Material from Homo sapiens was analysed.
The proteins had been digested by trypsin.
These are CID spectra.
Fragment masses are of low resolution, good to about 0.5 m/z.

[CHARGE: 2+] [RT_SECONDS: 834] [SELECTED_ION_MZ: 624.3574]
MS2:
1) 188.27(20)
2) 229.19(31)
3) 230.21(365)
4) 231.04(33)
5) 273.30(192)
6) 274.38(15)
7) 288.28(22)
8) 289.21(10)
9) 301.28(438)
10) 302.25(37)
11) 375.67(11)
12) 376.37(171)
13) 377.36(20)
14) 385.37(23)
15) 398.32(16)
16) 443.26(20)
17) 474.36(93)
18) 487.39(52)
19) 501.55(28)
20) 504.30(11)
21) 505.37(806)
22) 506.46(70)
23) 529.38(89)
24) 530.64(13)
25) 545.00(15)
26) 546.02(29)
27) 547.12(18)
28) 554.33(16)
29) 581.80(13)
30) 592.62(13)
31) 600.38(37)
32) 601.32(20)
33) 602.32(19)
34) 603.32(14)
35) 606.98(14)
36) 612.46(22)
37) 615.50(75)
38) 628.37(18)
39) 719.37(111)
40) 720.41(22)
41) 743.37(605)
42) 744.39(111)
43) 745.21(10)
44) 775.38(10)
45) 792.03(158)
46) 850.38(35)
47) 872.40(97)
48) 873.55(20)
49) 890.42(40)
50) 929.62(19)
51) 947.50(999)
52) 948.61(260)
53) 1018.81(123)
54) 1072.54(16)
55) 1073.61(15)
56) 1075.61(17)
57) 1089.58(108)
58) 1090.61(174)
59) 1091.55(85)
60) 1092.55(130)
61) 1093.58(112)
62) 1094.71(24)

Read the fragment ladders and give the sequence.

The precursor appears at m/z 624.3574 with charge 2+; its neutral mass is 1246.700 Da.

y series, read from the C-terminus, starting from water plus a proton (19.018):
y1 376.37: +357.35 = K(+229.16)
y2 505.37: +129.00 = E
y4 719.37: +214.00 = tentatively D + V, or L/I + T, order unknown
y5 850.38: +131.01 = M
y6 947.50: +97.12 = P
What is left from the last y ion to MH+: 300.21 = A with the terminal +229.16

Take a proton (1.007) as the start and read the b series from the N-terminus:
b1 301.28: +300.27 = A with the terminal +229.16
b3 529.38: +228.10 = tentatively D + L/I, or E + V, or M + P, or N + N, order unknown
b5 743.37: +213.99 = tentatively D + V, or L/I + T, order unknown
b6 872.40: +129.03 = E
Step from the last b ion to MH+ less water: 357.30 = K(+229.16)

Putting the steps together: [+229.1629]-APM[213.99 Da]EK[+229.1629]. This is not a full sequence.

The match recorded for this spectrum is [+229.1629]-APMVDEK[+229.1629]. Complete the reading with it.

- VD: calculated 214.095, observed 213.99
The peptide's calculated mass is 1246.700 Da.

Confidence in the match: 99%
Fragment ions:
273.30,a1
301.28,b1
376.37,y1
377.36,y1 M+1
474.36,y6^2
487.39,y2-H2O
505.37,y2
506.46,y2 M+1
529.38,b3
600.38,a4
615.50,precursor-H2O^2
719.37,y4
720.41,y4 M+1
743.37,b5
744.39,b5 M+1
850.38,y5
872.40,b6
873.55,b6 M+1
947.50,y6
948.61,y6 M+1